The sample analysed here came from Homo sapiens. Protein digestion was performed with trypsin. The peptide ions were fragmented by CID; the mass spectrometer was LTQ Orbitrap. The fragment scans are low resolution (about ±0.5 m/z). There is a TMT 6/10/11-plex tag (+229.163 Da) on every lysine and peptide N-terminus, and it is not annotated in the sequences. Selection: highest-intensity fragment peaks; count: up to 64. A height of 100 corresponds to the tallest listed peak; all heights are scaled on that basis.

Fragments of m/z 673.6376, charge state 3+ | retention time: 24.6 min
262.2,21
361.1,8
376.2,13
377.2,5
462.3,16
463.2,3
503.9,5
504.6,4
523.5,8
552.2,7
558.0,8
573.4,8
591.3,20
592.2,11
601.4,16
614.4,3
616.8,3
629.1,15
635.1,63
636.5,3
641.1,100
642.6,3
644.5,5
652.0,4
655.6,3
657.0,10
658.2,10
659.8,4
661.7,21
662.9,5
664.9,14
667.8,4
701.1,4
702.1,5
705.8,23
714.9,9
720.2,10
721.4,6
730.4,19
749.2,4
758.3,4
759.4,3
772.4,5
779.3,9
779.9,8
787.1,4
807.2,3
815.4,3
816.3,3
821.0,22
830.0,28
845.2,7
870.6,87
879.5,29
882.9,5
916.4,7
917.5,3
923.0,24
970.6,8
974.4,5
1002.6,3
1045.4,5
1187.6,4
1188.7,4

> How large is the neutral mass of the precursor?
2017.891 Da, calculated as (m/z − 1.00728) × 3.

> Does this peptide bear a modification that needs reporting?
Yes, record phosphorylation on S8.

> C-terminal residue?
Arginine, R.

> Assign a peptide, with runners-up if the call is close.
LLEDSEES(+79.97)SEETVSR
Assignment confidence: 0.85
Not ruled out: LLEDSEESS(+79.97)EETVSR (confidence 0.15)

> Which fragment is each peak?
262.2: y2, 361.1: y3, 462.3: y4, 463.2: y4 13C, 552.2: y9++, 558.0: b8-H3PO4++, 573.4: y5-H2O, 591.3: y5, 601.4: b9-H3PO4++, 616.8: y10++, 641.1: precursor-H3PO4+++, 705.8: b10-H2O++, 714.9: b10++, 720.2: y6, 730.4: b11-H3PO4++, 779.3: b11++, 821.0: b12-H2O++, 830.0: b12++ or y14-H2O++, 870.6: b13-H2O++, 879.5: b13++, 916.4: b6, 917.5: b6 13C, 923.0: b14++, 974.4: y8, 1045.4: b7

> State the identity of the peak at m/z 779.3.
m/z 779.3 is identified as b11++, representing the first 11 residues (LLEDSEESSEE), charge 2+.

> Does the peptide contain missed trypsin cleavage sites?
No missed cleavages.

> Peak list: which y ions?
y2, y3, y4, y5, y6, y8, y9 and y10.